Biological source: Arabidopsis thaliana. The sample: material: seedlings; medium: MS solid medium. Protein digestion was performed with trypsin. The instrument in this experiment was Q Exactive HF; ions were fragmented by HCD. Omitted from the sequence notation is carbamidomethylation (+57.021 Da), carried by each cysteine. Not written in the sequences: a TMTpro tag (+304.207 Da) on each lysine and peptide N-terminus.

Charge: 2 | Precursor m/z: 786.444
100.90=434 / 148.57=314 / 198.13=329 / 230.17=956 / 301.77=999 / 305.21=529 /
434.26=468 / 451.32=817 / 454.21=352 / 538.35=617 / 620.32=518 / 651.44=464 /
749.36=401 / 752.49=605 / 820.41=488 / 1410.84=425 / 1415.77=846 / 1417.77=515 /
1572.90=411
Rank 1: EADEATLSK
Posterior probability: 99%
PTMs: only the fixed ones; Chemical formula: C55[13C]14H116N12[15N]4O24; Calculated monoisotopic mass: 1570.8699 Da; Intensity explained: 47%; Cleavages seen: 7 of 8; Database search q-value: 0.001; Residues whose order the peaks leave open: A2-D3
Identified fragments: y_1 = 451.32, y_2 = 538.35, y_3 = 651.44, y_4 = 752.49, b_1 = 434.26, b_3 = 620.32, b_4 = 749.36, b_5 = 820.41, cleaved tag = 305.21